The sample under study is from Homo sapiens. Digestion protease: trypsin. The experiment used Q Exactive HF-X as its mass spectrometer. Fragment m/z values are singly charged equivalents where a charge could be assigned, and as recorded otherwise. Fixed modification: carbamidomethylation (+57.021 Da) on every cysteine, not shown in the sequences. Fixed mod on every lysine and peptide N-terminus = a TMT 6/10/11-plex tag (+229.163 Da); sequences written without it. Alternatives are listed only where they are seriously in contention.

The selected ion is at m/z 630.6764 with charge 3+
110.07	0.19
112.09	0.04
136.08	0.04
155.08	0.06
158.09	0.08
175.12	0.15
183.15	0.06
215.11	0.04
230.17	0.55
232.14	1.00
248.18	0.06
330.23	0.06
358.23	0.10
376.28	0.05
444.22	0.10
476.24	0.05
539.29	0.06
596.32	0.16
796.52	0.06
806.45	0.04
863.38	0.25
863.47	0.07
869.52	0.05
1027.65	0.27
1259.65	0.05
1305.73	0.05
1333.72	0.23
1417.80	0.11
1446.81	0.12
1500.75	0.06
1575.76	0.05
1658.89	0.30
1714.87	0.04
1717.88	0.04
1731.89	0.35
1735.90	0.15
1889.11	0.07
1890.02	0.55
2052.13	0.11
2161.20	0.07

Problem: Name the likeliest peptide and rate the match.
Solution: QCTEDIKLPDGR
How sure: 0.99
Other possibilities: n/a

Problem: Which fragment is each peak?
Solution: imm R-NH3 (112.09), y1-NH3 (158.09), y1 (175.12), y2-NH3 (215.11), intact tag (230.17), y2 (232.14), a1 (330.23), b1 (358.23), y4 (444.22), y5-H2O (539.29), b5 (863.38), y7 (1027.65), a7 (1305.73), b7 (1333.72), b8 (1446.81), b10 (1658.89), parent (1890.02)

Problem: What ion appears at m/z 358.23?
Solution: The peak at m/z 358.23 is assigned to b1, which represents the first residue (Q), charge 1+.

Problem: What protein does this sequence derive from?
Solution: Ultra-long-chain fatty acid omega-hydroxylase (CYP4F22, Q6NT55), residues 408 to 419.